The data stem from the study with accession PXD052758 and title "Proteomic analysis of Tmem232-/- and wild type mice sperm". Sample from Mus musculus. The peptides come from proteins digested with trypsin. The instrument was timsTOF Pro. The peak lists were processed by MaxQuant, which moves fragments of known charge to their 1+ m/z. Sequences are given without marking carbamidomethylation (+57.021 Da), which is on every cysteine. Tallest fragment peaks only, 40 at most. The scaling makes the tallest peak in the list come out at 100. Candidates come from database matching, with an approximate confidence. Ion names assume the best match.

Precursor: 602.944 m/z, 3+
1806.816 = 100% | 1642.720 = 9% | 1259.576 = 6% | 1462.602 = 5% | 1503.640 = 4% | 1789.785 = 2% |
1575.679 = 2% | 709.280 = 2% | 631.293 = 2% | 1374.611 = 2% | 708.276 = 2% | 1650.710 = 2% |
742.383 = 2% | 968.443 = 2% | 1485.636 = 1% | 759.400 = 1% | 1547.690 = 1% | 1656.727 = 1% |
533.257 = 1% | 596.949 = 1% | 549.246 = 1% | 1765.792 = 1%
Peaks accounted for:
| m/z | ion |
|---|---|
| 759.400 | y6 |
| 1259.576 | y10 |
| 1374.611 | y11 |
| 1503.640 | y12 |
| 708.276 | b5 |
| 1462.602 | b11 |
| 1575.679 | b12 |
| 742.383 | y6-NH3 |
| 1485.636 | y12-H2O |
| 1642.720 | y13-NH3 |
| 1547.690 | a12 |
| 596.949 | prec-H2O+++ |
| 1806.816 | prec |
Best hit: FREDCPQDREELGR - high
PTMs: only the fixed ones; Formula: C73H115N25O27S; Bonds covered: 7 of 13; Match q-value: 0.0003; Protein's organism: Mus musculus